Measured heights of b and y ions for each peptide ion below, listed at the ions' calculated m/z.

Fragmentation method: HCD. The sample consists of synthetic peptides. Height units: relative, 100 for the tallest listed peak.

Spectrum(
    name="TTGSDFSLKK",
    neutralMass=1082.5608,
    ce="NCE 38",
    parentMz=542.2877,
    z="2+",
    mz_array=[147.113, 203.103, 260.124, 275.208, 311.700, 369.213, 388.292, 412.729, 441.240, 462.183, 475.324, 491.764, 622.392, 737.419, 824.451, 881.473, 982.520],
    intensity_array=[32, 69, 2, 61, 2, 3, 22, 8, 16, 2, 31, 19, 38, 18, 22, 100, 14],
    ion=["y1", "b2", "b3", "y2", "y5²⁺", "y6²⁺", "y3", "y7²⁺", "y8²⁺", "b5", "y4", "y9²⁺", "y5", "y6", "y7", "y8", "y9"]
)

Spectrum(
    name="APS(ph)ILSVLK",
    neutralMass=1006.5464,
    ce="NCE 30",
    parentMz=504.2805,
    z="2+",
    mz_array=[147.113, 169.097, 260.197, 336.096, 359.265, 446.297, 468.762, 559.381, 562.264, 672.465, 839.464, 936.517],
    intensity_array=[13, 14, 8, 4, 3, 13, 100, 23, 2, 9, 15, 1],
    ion=["y1", "b2", "y2", "b3", "y3", "y4", "y8²⁺", "y5", "b5", "y6", "y7", "y8"]
)

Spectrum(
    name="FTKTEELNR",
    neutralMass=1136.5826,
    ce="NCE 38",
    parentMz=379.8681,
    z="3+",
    mz_array=[175.119, 249.123, 289.162, 402.246, 445.241, 478.266, 531.289, 660.331, 761.379],
    intensity_array=[100, 2, 38, 40, 4, 4, 32, 35, 89],
    ion=["y1", "b2", "y2", "y3", "y7²⁺", "b4", "y4", "y5", "y6"]
)

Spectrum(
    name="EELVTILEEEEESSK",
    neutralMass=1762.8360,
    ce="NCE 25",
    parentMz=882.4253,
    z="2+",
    mz_array=[147.113, 234.145, 259.092, 321.177, 372.177, 450.219, 471.245, 572.293, 579.262, 647.306, 685.377, 696.841, 708.305, 753.383, 798.461, 837.347, 927.503, 966.390, 1079.474, 1185.589, 1192.558, 1293.606, 1392.674, 1505.758],
    intensity_array=[2, 4, 32, 8, 51, 6, 18, 12, 7, 2, 11, 2, 10, 3, 6, 21, 3, 47, 97, 1, 36, 100, 26, 8],
    ion=["y1", "y2", "b2", "y3", "b3", "y4", "b4", "b5", "y5", "y11²⁺", "b6", "y12²⁺", "y6", "y13²⁺", "b7", "y7", "b8", "y8", "y9", "b10", "y10", "y11", "y12", "y13"]
)

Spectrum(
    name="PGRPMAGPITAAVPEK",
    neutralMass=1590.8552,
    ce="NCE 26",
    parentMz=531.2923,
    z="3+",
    mz_array=[147.113, 155.081, 270.142, 276.155, 305.660, 307.679, 311.183, 334.171, 358.203, 373.208, 382.697, 439.239, 463.271, 472.277, 489.763, 525.282, 539.276, 543.314, 560.800, 610.313, 614.351, 667.334, 715.398, 723.382, 747.909, 828.483, 877.471, 925.535, 978.519],
    intensity_array=[6, 3, 3, 1, 3, 3, 1, 19, 8, 71, 89, 44, 18, 14, 29, 36, 4, 36, 15, 11, 50, 77, 100, 1, 8, 14, 21, 4, 2],
    ion=["y1", "b2", "b5²⁺", "y2", "b6²⁺", "y6²⁺", "b3", "b7²⁺", "y7²⁺", "y3", "b8²⁺", "b9²⁺", "y9²⁺", "y4", "b10²⁺", "b11²⁺", "b5", "y5", "b12²⁺", "b6", "y6", "b7", "y7", "b15²⁺", "y15²⁺", "y8", "b9", "y9", "b10"]
)

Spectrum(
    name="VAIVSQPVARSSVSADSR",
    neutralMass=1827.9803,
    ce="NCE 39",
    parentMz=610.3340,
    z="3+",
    mz_array=[171.113, 175.119, 262.151, 284.197, 377.178, 448.215, 518.263, 535.247, 567.797, 616.323, 634.315, 680.352, 721.348, 723.868, 773.403, 808.380, 829.945, 865.463],
    intensity_array=[26, 9, 100, 13, 1, 1, 1, 3, 1, 25, 2, 5, 2, 42, 34, 6, 15, 8],
    ion=["b2", "y1", "y2", "b3", "y3", "y4", "y10²⁺", "y5", "y11²⁺", "y12²⁺", "y6", "y13²⁺", "y7", "y14²⁺", "y15²⁺", "y8", "y16²⁺", "y17²⁺"]
)

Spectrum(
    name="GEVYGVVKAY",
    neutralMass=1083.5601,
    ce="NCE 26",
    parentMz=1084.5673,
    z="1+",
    mz_array=[286.140, 381.213, 480.282, 506.225, 605.293, 636.372, 704.361, 799.435, 832.456, 903.493],
    intensity_array=[9, 29, 31, 16, 65, 13, 45, 17, 11, 100],
    ion=["b3", "y3", "y4", "b5", "b6", "y6", "b7", "y7", "b8", "b9"]
)

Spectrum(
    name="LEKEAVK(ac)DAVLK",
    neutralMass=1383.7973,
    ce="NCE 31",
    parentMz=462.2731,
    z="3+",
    mz_array=[147.113, 243.134, 260.197, 358.221, 359.265, 371.229, 407.755, 430.302, 478.258, 500.271, 545.329, 571.309, 571.843, 636.364, 670.377, 715.435, 814.503, 885.540, 1014.583, 1026.547, 1125.615],
    intensity_array=[53, 15, 54, 18, 14, 3, 4, 38, 12, 17, 78, 39, 52, 36, 29, 100, 21, 35, 40, 5, 4],
    ion=["y1", "b2", "y2", "y6²⁺", "y3", "b3", "y7²⁺", "y4", "b8²⁺", "b4", "y5", "b5", "y10²⁺", "y11²⁺", "b6", "y6", "y7", "y8", "y9", "b9", "b10"]
)

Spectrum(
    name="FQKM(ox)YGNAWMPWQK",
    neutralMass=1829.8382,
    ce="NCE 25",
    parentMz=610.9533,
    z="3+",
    mz_array=[147.113, 275.171, 276.134, 279.655, 345.176, 404.229, 438.215, 443.200, 461.251, 473.734, 478.718, 551.265, 558.303, 571.758, 637.278, 689.344, 714.328, 771.349, 778.363, 842.392, 842.874, 875.423, 885.392, 946.460, 956.429, 1060.503, 1142.509, 1273.549],
    intensity_array=[6, 7, 13, 9, 5, 1, 8, 7, 6, 1, 14, 2, 100, 14, 8, 51, 2, 3, 20, 4, 4, 31, 4, 8, 12, 3, 3, 2],
    ion=["y1", "y2", "b2", "y4²⁺", "y5²⁺", "b3", "y6²⁺", "b7²⁺", "y3", "y7²⁺", "b8²⁺", "b4", "y4", "b9²⁺", "b10²⁺", "y5", "b5", "b6", "y12²⁺", "y13²⁺", "b13²⁺", "y6", "b7", "y7", "b8", "y8", "b9", "b10"]
)

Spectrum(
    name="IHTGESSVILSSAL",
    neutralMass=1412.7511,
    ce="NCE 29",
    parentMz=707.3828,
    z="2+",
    mz_array=[132.102, 203.139, 290.171, 377.203, 406.201, 462.743, 490.287, 519.285, 562.801, 712.326, 811.394, 924.479, 1037.563, 1124.595],
    intensity_array=[5, 22, 6, 14, 8, 43, 15, 28, 7, 5, 62, 100, 49, 14],
    ion=["y1", "y2", "y3", "y4", "b8²⁺", "b9²⁺", "y5", "b10²⁺", "b11²⁺", "b7", "b8", "b9", "b10", "b11"]
)